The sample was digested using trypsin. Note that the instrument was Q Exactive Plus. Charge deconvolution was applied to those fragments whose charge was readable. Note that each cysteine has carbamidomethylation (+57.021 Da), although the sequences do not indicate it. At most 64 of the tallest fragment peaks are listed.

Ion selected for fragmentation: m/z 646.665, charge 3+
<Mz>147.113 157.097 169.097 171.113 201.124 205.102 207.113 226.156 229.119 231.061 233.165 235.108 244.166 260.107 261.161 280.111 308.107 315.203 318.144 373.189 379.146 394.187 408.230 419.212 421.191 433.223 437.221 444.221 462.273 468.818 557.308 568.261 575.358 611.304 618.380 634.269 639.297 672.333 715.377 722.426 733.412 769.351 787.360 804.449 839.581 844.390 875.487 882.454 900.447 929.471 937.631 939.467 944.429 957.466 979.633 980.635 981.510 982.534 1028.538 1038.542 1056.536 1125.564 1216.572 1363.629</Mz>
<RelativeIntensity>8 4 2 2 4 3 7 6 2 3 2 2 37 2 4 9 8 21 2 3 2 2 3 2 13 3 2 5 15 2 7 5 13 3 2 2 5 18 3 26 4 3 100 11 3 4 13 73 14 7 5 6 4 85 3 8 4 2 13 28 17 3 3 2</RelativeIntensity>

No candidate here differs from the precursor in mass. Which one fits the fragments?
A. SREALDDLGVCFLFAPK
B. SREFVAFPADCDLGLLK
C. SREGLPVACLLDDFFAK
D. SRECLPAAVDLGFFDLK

Answer: A
b and y ions that find a matching peak: 18 for A, 3 for B, 2 for C and 2 for D.

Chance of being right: 99%
Peaks accounted for: 787.360 (b7), 957.466 (b9), 882.454 (y7), 244.166 (y2), 1038.542 (y9), 722.426 (y6), 315.203 (y3), 672.333 (b6), 1056.536 (b10), 462.273 (y4), 900.447 (b8), 421.191 (internal-CFL), 575.358 (y5), 1028.538 (a10), 280.111 (internal-CF-CO), 308.107 (internal-CF), 147.113 (y1), 557.308 (b5), 929.471 (a9), 226.156 (y2-H2O), 444.221 (b4), 568.261 (internal-CFLF), 157.097 (internal-GV), 201.124 (internal-LD-CO), 261.161 (internal-FL), 769.351 (b7-H2O), 433.223 (y7-NH3²⁺), 1216.572 (b11), 408.230 (internal-FLF), 231.061 (internal-DD), 171.113 (internal-LG), 394.187 (b7²⁺), 169.097 (internal-AP), 233.165 (internal-FL-CO), 260.107 (internal-VC), 229.119 (internal-LD), 1363.629 (b12)